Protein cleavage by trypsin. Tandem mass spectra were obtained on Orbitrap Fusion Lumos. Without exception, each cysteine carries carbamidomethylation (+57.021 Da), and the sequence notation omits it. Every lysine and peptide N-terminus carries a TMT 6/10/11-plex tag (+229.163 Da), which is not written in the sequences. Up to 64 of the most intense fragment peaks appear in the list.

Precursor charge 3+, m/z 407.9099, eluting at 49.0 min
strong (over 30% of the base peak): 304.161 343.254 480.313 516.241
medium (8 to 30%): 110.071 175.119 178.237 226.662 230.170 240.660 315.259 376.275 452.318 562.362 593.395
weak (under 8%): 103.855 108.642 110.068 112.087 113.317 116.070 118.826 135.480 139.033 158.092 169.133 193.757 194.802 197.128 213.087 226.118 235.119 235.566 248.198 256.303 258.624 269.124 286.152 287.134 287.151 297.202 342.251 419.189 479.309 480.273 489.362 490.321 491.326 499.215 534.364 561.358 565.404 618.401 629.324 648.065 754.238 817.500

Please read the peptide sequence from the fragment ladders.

Converting the precursor at m/z 407.9099 (3+) to neutral mass gives 1220.708 Da.

y fragments, read from the C-terminus, starting with one water and one proton (19.018):
y1 175.119: +156.101 = R
y2 304.161: +129.042 = E
y3 419.189: +115.028 = D
y4 516.241: +97.052 = P
y5 629.324: +113.083 = L/I
Remaining mass between the last y ion and MH+: 592.39 = a stretch that the mass alone does not identify

Start at 1.007 (a proton) and follow the b series from the N-terminus:
b1 343.254: +342.247 = L/I with the terminal +229.16
b2 480.313: +137.059 = H
b3 593.395: +113.082 = L/I

LHLLPDER matches; calculated mass 1220.708 Da. Note that the steps do not separate L from I.

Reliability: high, 99%
Assignments:
110.071 immonium H
112.087 immonium R-NH3
158.092 y1-NH3
175.119 y1
213.087 internal PD
230.170 whole tag
240.660 b2 2+
258.624 y4 2+
286.152 y2-H2O
287.134 y2-NH3
297.202 b3 2+
304.161 y2
315.259 a1
343.254 b1
419.189 y3
452.318 a2
480.313 b2
499.215 y4-NH3
516.241 y4
565.404 a3
593.395 b3
629.324 y5